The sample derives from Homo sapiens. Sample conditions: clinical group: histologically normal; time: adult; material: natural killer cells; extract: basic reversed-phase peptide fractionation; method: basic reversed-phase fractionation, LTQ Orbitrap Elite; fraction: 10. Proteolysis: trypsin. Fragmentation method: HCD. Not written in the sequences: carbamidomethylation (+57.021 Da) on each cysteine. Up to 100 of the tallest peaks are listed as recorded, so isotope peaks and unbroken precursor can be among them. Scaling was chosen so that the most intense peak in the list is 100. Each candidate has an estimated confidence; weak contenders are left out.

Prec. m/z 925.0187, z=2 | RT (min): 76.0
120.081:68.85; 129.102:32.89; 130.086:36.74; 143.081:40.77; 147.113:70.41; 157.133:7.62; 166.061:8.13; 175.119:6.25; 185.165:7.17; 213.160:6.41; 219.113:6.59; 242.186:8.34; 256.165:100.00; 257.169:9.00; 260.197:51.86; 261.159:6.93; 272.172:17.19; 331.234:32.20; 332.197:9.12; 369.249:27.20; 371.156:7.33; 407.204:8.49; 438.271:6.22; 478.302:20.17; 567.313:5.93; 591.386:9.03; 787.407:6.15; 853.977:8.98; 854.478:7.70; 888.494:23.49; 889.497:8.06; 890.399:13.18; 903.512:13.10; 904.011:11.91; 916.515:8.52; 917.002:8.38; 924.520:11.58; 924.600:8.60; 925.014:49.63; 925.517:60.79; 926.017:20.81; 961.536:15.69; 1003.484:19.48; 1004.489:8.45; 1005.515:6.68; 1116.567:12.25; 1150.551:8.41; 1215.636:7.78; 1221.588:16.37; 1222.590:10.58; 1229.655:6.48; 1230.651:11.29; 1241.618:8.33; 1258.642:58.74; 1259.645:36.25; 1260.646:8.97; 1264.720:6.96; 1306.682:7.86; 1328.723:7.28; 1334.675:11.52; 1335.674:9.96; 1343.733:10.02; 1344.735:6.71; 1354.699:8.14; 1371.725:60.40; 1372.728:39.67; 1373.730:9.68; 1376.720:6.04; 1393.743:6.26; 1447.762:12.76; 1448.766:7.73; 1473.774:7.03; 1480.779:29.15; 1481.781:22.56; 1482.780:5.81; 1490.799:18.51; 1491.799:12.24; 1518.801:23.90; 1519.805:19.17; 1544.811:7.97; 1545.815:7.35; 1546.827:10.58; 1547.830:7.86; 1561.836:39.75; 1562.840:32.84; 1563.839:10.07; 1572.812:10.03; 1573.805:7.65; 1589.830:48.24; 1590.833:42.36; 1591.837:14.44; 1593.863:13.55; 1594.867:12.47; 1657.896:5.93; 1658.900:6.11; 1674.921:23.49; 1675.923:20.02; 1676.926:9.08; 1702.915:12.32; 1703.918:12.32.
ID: [Carbamyl]-VLLSEFRPSGELFAIK
Chance of being right: 99%
PTMs: carbamylation on the N-terminus
Chemical formula: C86H137N21O24
Theoretical neutral mass: 1848.0145 Da
Precursor error: +4.5 ppm
Explained intensity: 80%
From protein: Serine/threonine-protein kinase N1 (PKN1, Q16512)
Position in protein: 629-644
Measured neutral mass: 1848.023 Da
Annotation:
* 120.08 = F immonium
* 129.10 = y1-18
* 130.09 = y1-17
* 143.08 = b1
* 147.11 = y1
* 219.11 = int(FA)
* 242.19 = y2-18
* 256.17 = b2
* 257.17 = b2 13C
* 260.20 = y2
* 261.16 = int(LF)
* 331.23 = y3
* 332.20 = int(LFA)
* 369.25 = b3
* 371.16 = int(PSGE)
* 438.27 = b4-18
* 478.30 = y4
* 567.31 = b5-18
* 591.39 = y5
* 853.98 = y15(2+)
* 854.48 = y15(2+) 13C
* 888.49 = b7
* 889.50 = b7 13C
* 925.01 = prec(2+)
* 925.52 = prec(2+) 13C
* 926.02 = prec(2+) 13C2
* 961.54 = y9
* 1230.65 = a11
* 1241.62 = b11-17
* 1258.64 = b11
* 1259.65 = b11 13C
* 1260.65 = b11 13C2
* 1343.73 = a12
* 1344.74 = a12 13C
* 1354.70 = b12-17
* 1371.73 = b12
* 1372.73 = b12 13C
* 1373.73 = b12 13C2
* 1376.72 = y12-17
* 1393.74 = y12
* 1480.78 = y13
* 1481.78 = y13 13C
* 1482.78 = y13 13C2
* 1490.80 = a13
* 1491.80 = a13 13C
* 1518.80 = b13
* 1519.81 = b13 13C
* 1561.84 = a14
* 1562.84 = a14 13C
* 1563.84 = a14 13C2
* 1572.81 = b14-17
* 1573.81 = b14-17 13C
* 1589.83 = b14
* 1590.83 = b14 13C
* 1591.84 = b14 13C2
* 1593.86 = y14
* 1594.87 = y14 13C
* 1674.92 = a15
* 1675.92 = a15 13C
* 1676.93 = a15 13C2
* 1702.92 = b15
* 1703.92 = b15 13C